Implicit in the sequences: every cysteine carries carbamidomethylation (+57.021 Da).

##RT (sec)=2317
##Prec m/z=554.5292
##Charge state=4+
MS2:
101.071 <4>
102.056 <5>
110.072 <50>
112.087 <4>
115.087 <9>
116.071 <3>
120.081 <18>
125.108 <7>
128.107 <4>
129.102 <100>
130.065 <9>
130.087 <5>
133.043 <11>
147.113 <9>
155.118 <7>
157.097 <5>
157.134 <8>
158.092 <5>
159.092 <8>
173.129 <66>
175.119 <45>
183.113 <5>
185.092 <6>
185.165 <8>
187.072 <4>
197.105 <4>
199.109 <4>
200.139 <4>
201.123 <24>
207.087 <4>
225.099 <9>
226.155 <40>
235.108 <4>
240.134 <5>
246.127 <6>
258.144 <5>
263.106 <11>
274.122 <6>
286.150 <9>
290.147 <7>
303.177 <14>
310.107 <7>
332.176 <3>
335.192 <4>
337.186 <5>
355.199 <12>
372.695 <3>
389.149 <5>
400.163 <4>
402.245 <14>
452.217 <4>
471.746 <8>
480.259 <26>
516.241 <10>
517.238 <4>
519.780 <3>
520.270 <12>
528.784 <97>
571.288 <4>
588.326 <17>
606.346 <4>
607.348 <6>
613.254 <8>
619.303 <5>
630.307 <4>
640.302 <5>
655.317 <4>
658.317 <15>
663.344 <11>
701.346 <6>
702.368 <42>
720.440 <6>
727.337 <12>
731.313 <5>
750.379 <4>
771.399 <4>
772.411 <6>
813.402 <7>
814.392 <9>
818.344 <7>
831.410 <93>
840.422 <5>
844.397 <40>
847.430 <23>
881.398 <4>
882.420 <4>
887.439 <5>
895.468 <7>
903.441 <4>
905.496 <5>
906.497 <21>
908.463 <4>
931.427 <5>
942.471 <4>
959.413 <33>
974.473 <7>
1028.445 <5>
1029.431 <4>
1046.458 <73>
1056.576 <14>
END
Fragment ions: 175.119 y1 +R, 303.177 y2 +Q, 402.245 y3 +V, 588.326 y4 +W, 702.368 y5 +N, 831.410 y6 +E, 480.259 y7²⁺ +K, 528.784 y8²⁺ +P, 701.346 y17³⁺, 201.123 b2 +LS, 658.317 b6, 771.399 b7 +L, 931.427 b8 +C, 814.392 b14²⁺, 158.092 y1-NH3, 286.150 y2-NH3, 813.402 y6-H2O, 942.471 y7-NH3, 471.746 y7-NH3²⁺, 519.780 y8-H2O²⁺, 520.270 y8-NH3²⁺, 183.113 b2-H2O, 640.302 b6-H2O, 173.129 a2, 903.441 a8, 226.155 int PK, 240.134 int KE-H2O, 246.127 int LC-CO, 258.144 int KE, 274.122 int LC, 337.186 int PKE-H2O, 355.199 int PKE, 389.149 int CLD, 655.317 int PKENW, 101.071 imm Q, 102.056 imm E, 112.087 imm R-NH3, 133.043 imm C(cam), 159.092 imm W
Best match: LSDGRELCLDPKENWVQR
Certainty: probable
Chemical formula: C94H151N29O31S | Calculated monoisotopic mass: 2214.0852 Da | Share of listed intensity explained: 50% | Protein: Interleukin-8 (CXCL8, P10145) | Protein's organism: Homo sapiens

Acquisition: The sample is from Homo sapiens. Sample conditions: strain: HUVEC (primary human umbilical vein endothelial cells); material: cell culture supernatant (secretome); treatment: interleukin-1 beta; method: shotgun LC-MS/MS, Q Exactive. The peptides result from digestion with trypsin. Fragmentation was done with HCD.